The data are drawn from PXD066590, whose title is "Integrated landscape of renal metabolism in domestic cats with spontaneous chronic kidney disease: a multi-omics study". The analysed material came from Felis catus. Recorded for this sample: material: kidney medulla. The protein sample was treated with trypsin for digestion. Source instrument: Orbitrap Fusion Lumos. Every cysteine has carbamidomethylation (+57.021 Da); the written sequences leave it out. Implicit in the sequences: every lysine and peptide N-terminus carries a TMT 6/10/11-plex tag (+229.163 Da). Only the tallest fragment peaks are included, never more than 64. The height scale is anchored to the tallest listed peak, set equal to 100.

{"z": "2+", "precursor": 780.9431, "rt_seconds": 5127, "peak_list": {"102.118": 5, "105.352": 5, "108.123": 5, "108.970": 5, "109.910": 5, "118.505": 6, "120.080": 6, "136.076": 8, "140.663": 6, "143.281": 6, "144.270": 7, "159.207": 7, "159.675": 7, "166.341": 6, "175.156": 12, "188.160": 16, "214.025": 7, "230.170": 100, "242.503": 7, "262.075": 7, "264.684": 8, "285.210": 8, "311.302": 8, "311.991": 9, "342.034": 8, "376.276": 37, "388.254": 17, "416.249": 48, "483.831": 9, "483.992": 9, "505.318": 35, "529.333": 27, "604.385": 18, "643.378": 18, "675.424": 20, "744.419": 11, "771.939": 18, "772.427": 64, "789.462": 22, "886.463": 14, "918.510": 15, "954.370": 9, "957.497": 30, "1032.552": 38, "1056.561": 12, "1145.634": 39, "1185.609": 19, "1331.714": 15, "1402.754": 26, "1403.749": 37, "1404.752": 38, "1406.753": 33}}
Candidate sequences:
1. WLNENAVEK (0.99)
Mods: only the fixed ones | Theoretical neutral mass: 1559.8713 Da | Precursor mass error: +0.2 ppm | Cleavages seen: 8 of 8 | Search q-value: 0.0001 | Species: Felis catus | Stretches of unproven order: none
Assigned peaks:
| m/z | ion |
|---|---|
| 230.17 | whole tag |
| 376.28 | y1 |
| 388.25 | a1 |
| 416.25 | b1 |
| 505.32 | y2 |
| 529.33 | b2 |
| 604.39 | y3 |
| 643.38 | b3 |
| 675.42 | y4 |
| 771.94 | prec-H2O²⁺ |
| 789.46 | y5 |
| 886.46 | b5 |
| 918.51 | y6 |
| 957.50 | b6 |
| 1032.55 | y7 |
| 1056.56 | b7 |
| 1145.63 | y8 |
| 1185.61 | b8 |